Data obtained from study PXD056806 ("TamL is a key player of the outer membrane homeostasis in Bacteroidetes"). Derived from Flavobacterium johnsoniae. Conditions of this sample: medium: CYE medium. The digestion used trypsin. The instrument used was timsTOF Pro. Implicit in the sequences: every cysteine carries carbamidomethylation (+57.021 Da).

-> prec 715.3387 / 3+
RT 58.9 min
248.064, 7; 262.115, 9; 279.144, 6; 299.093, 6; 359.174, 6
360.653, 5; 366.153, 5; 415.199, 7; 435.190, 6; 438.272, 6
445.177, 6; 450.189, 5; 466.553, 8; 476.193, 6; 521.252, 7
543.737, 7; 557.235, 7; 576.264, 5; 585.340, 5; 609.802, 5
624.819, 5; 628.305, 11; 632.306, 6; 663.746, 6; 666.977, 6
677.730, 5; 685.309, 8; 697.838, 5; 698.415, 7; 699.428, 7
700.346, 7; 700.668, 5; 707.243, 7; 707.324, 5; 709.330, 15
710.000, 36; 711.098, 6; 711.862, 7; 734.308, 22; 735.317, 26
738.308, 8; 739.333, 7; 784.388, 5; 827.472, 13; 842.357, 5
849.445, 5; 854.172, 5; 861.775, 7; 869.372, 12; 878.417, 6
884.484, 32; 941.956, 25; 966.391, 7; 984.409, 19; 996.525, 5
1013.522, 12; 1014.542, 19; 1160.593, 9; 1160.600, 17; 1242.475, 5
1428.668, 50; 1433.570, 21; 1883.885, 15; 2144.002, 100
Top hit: NFKDNDYSFEGELFYKK, 99%
Chemical formula: C100H138N22O31 | Precursor mass error: +2.1 ppm | Intensity explained: 43%
Peak assignments:
262.115  b2+
438.272  y3+
557.235  b9-H2O++
585.340  y4+
628.305  y15+++
698.415  y5+
709.330  parent-H2O+++
734.308  b6+
827.472  y6+
869.372  y14-NH3++
884.484  y7+
941.956  y15++
966.391  b8-H2O+
984.409  b8+
1013.522  y8+
1160.600  y9+
2144.002  parent+